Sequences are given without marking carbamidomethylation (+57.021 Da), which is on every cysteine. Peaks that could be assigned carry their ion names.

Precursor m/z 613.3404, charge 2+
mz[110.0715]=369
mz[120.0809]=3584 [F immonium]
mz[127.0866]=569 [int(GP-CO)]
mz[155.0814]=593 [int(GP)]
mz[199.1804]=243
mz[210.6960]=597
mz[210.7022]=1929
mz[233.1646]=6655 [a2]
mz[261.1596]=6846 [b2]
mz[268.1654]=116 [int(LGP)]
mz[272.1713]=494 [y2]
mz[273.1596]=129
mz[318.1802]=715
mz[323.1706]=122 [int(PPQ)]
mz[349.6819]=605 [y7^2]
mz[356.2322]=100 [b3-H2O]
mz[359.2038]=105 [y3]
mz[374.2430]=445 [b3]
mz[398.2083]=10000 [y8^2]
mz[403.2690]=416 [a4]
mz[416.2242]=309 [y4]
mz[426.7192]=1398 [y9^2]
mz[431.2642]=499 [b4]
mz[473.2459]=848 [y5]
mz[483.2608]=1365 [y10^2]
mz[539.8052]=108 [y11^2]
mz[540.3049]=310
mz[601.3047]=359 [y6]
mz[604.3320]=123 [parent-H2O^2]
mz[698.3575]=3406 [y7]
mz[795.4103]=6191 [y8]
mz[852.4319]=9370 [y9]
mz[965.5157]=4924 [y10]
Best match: FLLGPPQGGSPR (confidence 99%)
Modifications: none
Molecular formula: C56H88N16O15
Calculated mass: 1224.6615 Da
Precursor error: +3.9 ppm
Bonds covered: 10 of 11
Order taken from the database: P11-R12

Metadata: The sample is from Homo sapiens. U2OS cells expressing lysine-deficient SUMO (K0-SUMO); SUMO-conjugated proteins purified, digested with Lys-C, SUMO-modified peptides enriched, measured unfractionated and in fractions F0-F6 on a Q Exactive HF. Sample conditions: strain: U2OS; material: cells; extract: SUMO-modified peptides enriched; method: Q Exactive HF, fractionated; fraction: fraction 6. Fragmentation used: HCD.